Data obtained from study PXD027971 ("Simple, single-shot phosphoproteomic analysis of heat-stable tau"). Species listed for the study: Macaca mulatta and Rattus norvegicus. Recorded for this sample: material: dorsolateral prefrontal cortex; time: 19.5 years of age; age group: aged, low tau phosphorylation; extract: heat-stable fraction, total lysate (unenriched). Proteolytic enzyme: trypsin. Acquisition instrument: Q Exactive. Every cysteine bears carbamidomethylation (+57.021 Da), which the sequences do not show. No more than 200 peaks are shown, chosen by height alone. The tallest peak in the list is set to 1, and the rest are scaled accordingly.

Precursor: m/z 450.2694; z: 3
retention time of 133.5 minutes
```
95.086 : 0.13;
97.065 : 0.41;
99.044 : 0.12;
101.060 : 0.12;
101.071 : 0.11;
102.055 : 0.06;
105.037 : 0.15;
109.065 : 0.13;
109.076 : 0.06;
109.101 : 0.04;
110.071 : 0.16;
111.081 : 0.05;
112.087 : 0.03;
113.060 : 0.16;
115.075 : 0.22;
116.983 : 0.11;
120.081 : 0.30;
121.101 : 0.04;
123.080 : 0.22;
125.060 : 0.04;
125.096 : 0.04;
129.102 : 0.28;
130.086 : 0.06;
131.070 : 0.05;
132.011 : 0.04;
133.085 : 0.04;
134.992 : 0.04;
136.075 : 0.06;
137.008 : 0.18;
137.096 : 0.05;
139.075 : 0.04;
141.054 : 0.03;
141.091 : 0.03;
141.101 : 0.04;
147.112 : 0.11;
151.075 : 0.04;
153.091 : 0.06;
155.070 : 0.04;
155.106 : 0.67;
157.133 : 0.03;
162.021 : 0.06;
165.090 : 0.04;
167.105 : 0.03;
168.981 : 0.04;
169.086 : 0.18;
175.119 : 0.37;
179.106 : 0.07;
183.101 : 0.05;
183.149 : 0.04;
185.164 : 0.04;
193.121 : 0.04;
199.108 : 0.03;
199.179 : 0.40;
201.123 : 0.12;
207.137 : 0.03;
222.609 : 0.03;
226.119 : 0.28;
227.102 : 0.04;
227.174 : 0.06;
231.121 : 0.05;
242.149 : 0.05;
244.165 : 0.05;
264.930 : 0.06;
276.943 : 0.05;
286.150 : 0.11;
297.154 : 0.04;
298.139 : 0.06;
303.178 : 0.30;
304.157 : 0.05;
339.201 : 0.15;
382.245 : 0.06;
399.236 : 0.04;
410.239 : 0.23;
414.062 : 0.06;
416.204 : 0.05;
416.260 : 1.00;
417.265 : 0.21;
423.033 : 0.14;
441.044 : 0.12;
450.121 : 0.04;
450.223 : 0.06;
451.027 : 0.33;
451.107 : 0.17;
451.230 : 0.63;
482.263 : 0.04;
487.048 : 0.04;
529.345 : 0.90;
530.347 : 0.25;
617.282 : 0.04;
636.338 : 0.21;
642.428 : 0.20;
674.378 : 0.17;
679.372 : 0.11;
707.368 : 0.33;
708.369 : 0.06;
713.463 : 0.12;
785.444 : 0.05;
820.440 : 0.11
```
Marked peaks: 175.119 -> y1+ +R; 303.178 -> y2+ +Q; 416.260 -> y3+ +L; 529.345 -> y4+ +L; 642.428 -> y5+ +L; 713.463 -> y6+ +A; 297.154 -> b3+ +APQ; 410.239 -> b4+ +L; 636.338 -> b6+ +PE; 707.368 -> b7+ +A; 820.440 -> b8+ +L; 286.150 -> y2-NH3+; 399.236 -> y3-NH3+; 141.101 -> a2+; 382.245 -> a4+; 679.372 -> a7+; 298.139 -> internal PEA; 339.201 -> internal PQL; 101.071 -> Q immonium; 102.055 -> E immonium; 112.087 -> R-NH3 immonium; 417.265 -> y3+ 13C; 530.347 -> y4+ 13C; 708.369 -> b7+ 13C
Best hit: APQLPEALLLQR [very strong]
Formula: C61H105N17O17
Calculated mass: 1347.7874 Da
Bonds covered: 8 of 11
Order not fixed by the main ion series: A1-Q3, P5-E6